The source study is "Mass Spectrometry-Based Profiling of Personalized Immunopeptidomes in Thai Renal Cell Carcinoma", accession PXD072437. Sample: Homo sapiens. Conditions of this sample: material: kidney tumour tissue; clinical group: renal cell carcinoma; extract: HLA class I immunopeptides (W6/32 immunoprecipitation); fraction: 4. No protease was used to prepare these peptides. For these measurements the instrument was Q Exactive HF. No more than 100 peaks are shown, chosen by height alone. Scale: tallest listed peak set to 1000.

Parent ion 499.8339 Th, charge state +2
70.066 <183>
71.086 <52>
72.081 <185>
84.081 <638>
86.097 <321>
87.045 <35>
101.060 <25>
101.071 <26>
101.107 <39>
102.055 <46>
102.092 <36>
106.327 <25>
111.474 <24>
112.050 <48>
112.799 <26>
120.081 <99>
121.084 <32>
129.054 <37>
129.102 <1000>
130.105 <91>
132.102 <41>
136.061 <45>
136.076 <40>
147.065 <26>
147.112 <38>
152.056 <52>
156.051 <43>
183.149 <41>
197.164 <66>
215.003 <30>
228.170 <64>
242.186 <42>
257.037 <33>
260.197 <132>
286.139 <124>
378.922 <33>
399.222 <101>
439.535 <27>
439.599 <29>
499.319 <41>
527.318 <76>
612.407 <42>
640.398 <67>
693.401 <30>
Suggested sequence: KIDAVIVKL (probable, 90%) / KIVIADVKL (unlikely, 5%)
The evidence is split between these peptides.
Calculated monoisotopic mass: 997.6536 Da
Mass error: -0.3 ppm
Matched intensity: 44%
Cleavages seen: 5 of 8
Observed mass: 997.653 Da
Stretches of unproven order: K1-I2, D3-V5
Peak labels (top candidate): V immonium = 72.08, K-NH3 immonium = 84.08, L/I immonium = 86.10, a1 = 101.11, y1 = 132.10, b2 = 242.19, y2 = 260.20, internal DAV = 286.14, internal IDAV = 399.22, a5 = 499.32, b5 = 527.32, a6 = 612.41, b6 = 640.40